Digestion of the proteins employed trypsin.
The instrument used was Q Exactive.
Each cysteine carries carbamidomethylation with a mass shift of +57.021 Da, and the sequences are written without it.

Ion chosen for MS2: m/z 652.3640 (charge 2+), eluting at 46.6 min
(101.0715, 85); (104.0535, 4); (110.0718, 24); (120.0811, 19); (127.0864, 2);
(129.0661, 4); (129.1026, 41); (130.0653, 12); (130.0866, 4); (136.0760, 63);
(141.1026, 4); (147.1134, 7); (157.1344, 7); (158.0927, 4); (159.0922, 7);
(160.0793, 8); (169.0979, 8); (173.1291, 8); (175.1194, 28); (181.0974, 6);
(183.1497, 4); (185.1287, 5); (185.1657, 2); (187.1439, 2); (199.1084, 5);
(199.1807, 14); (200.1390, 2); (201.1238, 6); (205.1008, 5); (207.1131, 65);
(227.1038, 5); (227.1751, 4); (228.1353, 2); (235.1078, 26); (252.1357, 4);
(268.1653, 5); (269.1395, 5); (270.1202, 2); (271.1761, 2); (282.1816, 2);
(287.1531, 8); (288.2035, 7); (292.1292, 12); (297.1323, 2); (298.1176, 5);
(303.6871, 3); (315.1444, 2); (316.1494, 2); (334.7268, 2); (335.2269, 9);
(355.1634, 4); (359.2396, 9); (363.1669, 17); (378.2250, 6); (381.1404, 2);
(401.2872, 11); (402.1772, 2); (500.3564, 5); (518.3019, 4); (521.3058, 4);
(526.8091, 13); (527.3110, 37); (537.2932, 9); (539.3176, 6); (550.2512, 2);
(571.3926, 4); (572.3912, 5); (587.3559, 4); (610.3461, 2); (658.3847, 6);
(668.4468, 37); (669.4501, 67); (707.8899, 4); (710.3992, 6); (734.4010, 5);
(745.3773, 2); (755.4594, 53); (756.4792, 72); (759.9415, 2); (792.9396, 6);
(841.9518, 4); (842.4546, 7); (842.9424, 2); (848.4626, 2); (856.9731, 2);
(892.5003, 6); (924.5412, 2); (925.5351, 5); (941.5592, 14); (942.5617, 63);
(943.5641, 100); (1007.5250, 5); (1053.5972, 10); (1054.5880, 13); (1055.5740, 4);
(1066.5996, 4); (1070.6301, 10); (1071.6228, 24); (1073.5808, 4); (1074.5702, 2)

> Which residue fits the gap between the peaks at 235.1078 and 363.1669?
A difference of 128.0591 is observed; it matches glutamine (Q), residue mass 128.0586.

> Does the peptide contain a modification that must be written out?
No reportable modification.

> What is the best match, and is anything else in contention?
AYQWSPAVLLR (99%)

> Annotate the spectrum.
101.07 -> Q immonium, 136.08 -> Y immonium, 158.09 -> y(1)-NH3, 159.09 -> W immonium, 175.12 -> y(1), 207.11 -> a(2), 235.11 -> b(2), 268.17 -> int(PAV), 271.18 -> y(2)-NH3, 288.20 -> y(2), 334.73 -> y(6)(2+), 363.17 -> b(3), 401.29 -> y(3), 402.18 -> int(QWS), 500.36 -> y(4), 571.39 -> y(5), 668.45 -> y(6), 941.56 -> y(8)

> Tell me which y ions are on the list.
y1, y2, y3, y4, y5, y6 and y8.

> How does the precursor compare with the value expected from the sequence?
The expected m/z is 652.3615, making the error +3.8 ppm.